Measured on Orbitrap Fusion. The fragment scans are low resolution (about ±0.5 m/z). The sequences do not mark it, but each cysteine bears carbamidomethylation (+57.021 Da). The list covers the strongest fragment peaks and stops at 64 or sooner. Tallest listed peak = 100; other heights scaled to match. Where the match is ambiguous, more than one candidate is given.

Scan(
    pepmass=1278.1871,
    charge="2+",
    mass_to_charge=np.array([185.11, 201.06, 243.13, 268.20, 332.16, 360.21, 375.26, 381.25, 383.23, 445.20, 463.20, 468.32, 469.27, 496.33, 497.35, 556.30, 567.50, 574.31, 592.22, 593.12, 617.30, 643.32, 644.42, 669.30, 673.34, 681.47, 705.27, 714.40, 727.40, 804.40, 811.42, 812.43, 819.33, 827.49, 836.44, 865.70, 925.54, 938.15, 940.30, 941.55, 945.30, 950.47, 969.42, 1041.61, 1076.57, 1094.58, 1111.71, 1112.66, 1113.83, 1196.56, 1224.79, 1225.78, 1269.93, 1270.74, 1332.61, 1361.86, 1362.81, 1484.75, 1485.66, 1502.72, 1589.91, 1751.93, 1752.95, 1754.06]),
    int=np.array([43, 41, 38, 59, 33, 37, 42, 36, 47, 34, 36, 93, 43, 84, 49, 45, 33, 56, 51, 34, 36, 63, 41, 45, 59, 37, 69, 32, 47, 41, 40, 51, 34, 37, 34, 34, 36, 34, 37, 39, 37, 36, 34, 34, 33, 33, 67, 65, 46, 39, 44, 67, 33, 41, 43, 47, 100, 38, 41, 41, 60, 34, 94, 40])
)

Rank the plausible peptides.
MTDDELVYNIHLAVNFLVSLLK[Label:13C(6)15N(2)] (0.99)

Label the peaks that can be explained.
  468.32 y4
  705.27 b6
  1111.71 y10
  268.20 y2
  592.22 b5
  1361.86 y12
  1224.79 y11
  804.40 b7
  941.55 y8
  827.49 y7
  681.47 y12++
  381.25 y3
  463.20 b4
  1751.93 y15
  567.50 y5